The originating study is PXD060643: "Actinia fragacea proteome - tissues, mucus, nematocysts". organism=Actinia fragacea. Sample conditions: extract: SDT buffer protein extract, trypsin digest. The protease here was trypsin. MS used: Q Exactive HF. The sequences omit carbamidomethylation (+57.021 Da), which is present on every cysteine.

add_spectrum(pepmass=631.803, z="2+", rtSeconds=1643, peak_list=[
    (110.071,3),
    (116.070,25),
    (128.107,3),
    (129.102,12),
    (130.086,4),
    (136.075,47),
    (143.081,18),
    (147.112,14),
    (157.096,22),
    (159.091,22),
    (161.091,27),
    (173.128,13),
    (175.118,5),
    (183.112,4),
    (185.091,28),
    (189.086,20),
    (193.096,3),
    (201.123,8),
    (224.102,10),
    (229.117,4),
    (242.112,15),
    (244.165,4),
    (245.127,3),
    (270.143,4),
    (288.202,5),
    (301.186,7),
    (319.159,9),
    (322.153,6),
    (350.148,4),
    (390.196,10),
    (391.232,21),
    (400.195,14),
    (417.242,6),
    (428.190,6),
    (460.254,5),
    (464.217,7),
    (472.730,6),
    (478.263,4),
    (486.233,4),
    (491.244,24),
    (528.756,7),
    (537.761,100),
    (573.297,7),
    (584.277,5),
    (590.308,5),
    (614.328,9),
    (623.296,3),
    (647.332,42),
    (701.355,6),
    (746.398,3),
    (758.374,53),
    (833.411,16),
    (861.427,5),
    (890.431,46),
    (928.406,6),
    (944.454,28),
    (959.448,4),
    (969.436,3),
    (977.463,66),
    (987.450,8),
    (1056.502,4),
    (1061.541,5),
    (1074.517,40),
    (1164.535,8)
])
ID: STPSGWGVTAGDK [99%]
Modified residues: none; Formula: C54H83N15O20; Bonds covered: 10 of 12; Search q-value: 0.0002; From protein: Betaine--homocysteine S-methyltransferase 1-like (LOC116294619, A0A6P8HSE7); Protein positions: 362-374; Precursor neutral mass: 1261.591 Da; Peptide ends: one end was not made by the enzyme
Fragment matches: 129.102: y1-H2O | 130.086: y1-NH3 | 147.112: y1 | 157.096: internal GV | 159.091: immonium W | 161.091: a2 | 173.128: internal VT-CO | 183.112: internal VT-H2O | 185.091: internal PS | 189.086: b2 | 201.123: internal VT | 224.102: internal PSG-H2O | 242.112: internal PSG | 319.159: y3 | 390.196: y4 | 400.195: internal GWGV | 428.190: internal PSGW | 491.244: y5 | 528.756: y11-H2O++ | 537.761: y11++ | 584.277: internal PSGWGV | 590.308: y6 | 647.332: y7 | 833.411: y8 | 890.431: y9 | 959.448: y10-H2O | 977.463: y10 | 1056.502: y11-H2O | 1074.517: y11